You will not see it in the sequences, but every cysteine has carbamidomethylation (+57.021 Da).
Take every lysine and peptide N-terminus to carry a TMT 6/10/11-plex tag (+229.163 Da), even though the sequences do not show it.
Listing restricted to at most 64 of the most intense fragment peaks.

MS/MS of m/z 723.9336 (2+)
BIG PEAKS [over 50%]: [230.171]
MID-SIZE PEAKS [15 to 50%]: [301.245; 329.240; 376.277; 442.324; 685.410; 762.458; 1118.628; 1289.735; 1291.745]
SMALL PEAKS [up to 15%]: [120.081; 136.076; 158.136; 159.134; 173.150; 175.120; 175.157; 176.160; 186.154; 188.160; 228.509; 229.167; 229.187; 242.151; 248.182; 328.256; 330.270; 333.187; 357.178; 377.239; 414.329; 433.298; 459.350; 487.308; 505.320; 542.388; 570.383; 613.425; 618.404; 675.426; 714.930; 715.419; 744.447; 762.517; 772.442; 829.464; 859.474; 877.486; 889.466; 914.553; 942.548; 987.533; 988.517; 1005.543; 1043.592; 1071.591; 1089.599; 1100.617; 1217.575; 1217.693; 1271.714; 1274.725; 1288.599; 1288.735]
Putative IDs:
- VLQDSGLEK, 99%
Modifications: only the fixed ones; Formula: C58[13C]8H113N13[15N]2O20; Calculated mass: 1445.8495 Da; Mass error: +2.1 ppm; Explained intensity: 76%; Bonds covered: 8 of 8; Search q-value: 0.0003; Protein match: Endoplasmic reticulum chaperone BiP (KAR2, P16474); Location: 365-373; Order taken from the database: none
Fragment matches:
intact tag	230.171
internal LQ	242.151
a1+	301.245
b1+	329.240
internal LQD	357.178
y1+	376.277
a2+	414.329
b2+	442.324
y2-H2O+	487.308
y2+	505.320
a3+	542.388
b3+	570.383
y3+	618.404
y4+	675.426
b4+	685.410
prec-H2O++	714.930
prec-NH3++	715.419
y5-H2O+	744.447
y5+	762.458
b5+	772.442
b6+	829.464
y6-H2O+	859.474
y6+	877.486
a7+	914.553
b7+	942.548
y7-H2O+	987.533
y7-NH3+	988.517
y7+	1005.543
a8+	1043.592
b8+	1071.591
y8-H2O+	1100.617
y8+	1118.628

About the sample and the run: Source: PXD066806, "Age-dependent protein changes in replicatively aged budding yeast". The sample under study is from Saccharomyces cerevisiae. Experimental condition: strain: BY4743 (diploid); material: isolated nuclei. Digest: trypsin. Measured on Q Exactive.